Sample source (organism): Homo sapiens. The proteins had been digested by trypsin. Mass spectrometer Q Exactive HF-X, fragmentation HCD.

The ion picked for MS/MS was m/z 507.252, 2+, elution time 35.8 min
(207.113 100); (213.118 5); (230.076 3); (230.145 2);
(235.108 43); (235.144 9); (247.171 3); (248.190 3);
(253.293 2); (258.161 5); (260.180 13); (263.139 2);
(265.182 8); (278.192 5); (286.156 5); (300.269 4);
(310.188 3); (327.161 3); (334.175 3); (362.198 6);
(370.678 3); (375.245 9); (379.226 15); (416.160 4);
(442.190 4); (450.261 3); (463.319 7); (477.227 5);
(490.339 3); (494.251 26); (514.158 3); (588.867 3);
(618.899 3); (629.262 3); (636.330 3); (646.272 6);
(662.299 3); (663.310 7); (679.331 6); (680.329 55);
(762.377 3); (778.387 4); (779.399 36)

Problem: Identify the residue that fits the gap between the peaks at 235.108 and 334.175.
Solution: The spacing of 99.067 matches valine (V), whose residue mass is 99.068.

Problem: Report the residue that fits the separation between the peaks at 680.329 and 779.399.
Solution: A gap of 99.070 fits valine (V), residue mass 99.068.

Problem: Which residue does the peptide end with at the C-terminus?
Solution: K = lysine.

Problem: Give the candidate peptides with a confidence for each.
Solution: AYVWDNNK[Label:2H(4)] 99%

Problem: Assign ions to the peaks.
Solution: a2 207.113, y5 680.329, b2 235.108, y6 779.399, y4 494.251, y3 379.226, internal YV-CO 235.144, y2 265.182, y5-NH3 663.310, y3-NH3 362.198, internal VW 286.156, y4-NH3 477.227, internal VW-CO 258.161, internal WDN 416.160, b3 334.175, y6-NH3 762.377, internal DN 230.076, y2-H2O 247.171, internal YV 263.139